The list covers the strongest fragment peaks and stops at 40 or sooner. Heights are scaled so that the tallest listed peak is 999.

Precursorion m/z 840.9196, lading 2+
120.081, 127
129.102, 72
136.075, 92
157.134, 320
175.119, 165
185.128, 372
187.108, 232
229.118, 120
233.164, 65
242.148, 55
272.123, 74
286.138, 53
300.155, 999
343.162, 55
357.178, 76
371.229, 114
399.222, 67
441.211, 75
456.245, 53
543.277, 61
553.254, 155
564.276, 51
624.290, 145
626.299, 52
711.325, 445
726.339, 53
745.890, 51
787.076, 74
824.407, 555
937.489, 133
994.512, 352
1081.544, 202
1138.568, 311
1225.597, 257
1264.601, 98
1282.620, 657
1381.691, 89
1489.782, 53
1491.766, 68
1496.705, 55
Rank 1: ALDVGSGSGILSAC(cam)FAR
Conf.: 99%
PTMs: carbamidomethylation on C14
Elemental formula: C71H117N21O24S
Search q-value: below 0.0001
Species: Dicentrarchus labrax
Explained peaks: y1 at 175.119, y4 at 553.254, y5 at 624.290, y6 at 711.325, y7 at 824.407, y8 at 937.489, y9 at 994.512, y10 at 1081.544, y11 at 1138.568, y12 at 1225.597, y13 at 1282.620, y14 at 1381.691, y15 at 1496.705, b2 at 185.128, b3 at 300.155, b4 at 399.222, b5 at 456.245, b6 at 543.277, y13-H2O at 1264.601, b9-H2O at 726.339, a2 at 157.134, a4 at 371.229, int(LD) at 229.118, int(DVG) at 272.123, imm(F) at 120.081

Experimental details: The sample was sourced from Dicentrarchus labrax. The peptides come from proteins digested with trypsin. Measurements were performed with Q Exactive as the instrument.